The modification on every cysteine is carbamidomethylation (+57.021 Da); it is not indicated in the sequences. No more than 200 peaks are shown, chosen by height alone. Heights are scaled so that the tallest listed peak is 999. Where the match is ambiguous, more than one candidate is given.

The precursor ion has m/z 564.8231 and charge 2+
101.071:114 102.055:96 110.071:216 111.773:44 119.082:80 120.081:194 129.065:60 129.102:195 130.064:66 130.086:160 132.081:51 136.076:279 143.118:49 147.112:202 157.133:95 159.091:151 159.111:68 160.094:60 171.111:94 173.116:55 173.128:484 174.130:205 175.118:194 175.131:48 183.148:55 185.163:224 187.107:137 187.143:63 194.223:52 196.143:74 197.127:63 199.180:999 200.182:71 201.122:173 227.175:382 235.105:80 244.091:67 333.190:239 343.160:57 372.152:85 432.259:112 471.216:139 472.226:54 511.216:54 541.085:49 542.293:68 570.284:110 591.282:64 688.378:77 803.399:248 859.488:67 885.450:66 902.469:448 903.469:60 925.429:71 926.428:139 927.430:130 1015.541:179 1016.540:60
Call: ILVDQQVWK
How sure: very high, 99%
Other possibilities: nothing close
PTMs: none
Calculated mass: 1127.6339 Da
Backbone bonds with an ion: 7 of 8
Protein: FAST kinase domain-containing protein 2, mitochondrial (FASTKD2, Q9NYY8)
Order not shown by the fragments: none
Fragment ions: 101.071 [immonium Q] | 129.102 [y1-H2O] | 130.086 [y1-NH3] | 147.112 [y1] | 159.091 [immonium W] | 199.180 [a2] | 200.182 [a2 iso1] | 227.175 [b2] | 244.091 [internal DQ] | 333.190 [y2] | 343.160 [internal VDQ] | 372.152 [internal DQQ] | 432.259 [y3] | 471.216 [internal VDQQ] | 688.378 [y5] | 803.399 [y6] | 885.450 [y7-NH3] | 902.469 [y7] | 903.469 [y7 iso1] | 1015.541 [y8] | 1016.540 [y8 iso1]

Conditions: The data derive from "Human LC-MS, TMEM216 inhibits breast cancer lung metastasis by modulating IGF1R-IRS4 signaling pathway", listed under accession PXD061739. The sample under study is from Homo sapiens. Experimental condition: strain: 293FT; material: cells; genotype: Flag-TMEM216 expression; treatment: Flag pull-down, bait TMEM216; extract: anti-Flag affinity eluate, SDS-PAGE gel band. enzyme=trypsin. Acquisition details: instrument Q Exactive, fragmentation HCD.